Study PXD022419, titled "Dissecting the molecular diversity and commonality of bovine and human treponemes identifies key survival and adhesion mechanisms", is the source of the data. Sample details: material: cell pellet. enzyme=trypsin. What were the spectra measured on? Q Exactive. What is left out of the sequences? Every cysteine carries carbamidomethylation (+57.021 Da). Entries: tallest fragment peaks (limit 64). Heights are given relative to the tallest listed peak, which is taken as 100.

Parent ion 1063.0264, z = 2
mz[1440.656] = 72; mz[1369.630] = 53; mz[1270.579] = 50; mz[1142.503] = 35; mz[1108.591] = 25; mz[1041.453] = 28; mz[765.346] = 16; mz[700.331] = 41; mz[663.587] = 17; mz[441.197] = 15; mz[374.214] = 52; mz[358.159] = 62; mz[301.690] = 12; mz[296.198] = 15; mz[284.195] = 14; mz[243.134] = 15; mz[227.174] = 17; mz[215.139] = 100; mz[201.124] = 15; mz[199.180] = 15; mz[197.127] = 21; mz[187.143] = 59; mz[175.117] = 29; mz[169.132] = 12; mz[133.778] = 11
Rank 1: TLLEDIAVQTFEFEDAQR
Probability correct: 0.99
Formula: C94H145N23O33; Theoretical neutral mass: 2124.0375 Da; Precursor error: +0.3 ppm; Matched intensity: 80%; Source protein: Tetratricopeptide repeat protein (HMPREF9195_01450, A0AA87TER6); Residues: 298-315
Ions assigned:
215.139  b2
1440.656  y12
358.159  internal-LED
187.143  a2
1369.630  y11
374.214  y3
1270.579  y10
1142.503  y9
175.117  y1
1041.453  y8
197.127  b2-H2O
227.174  internal-LL
765.346  y6
199.180  internal-LL-CO
243.134  internal-LE
284.195  internal-IAV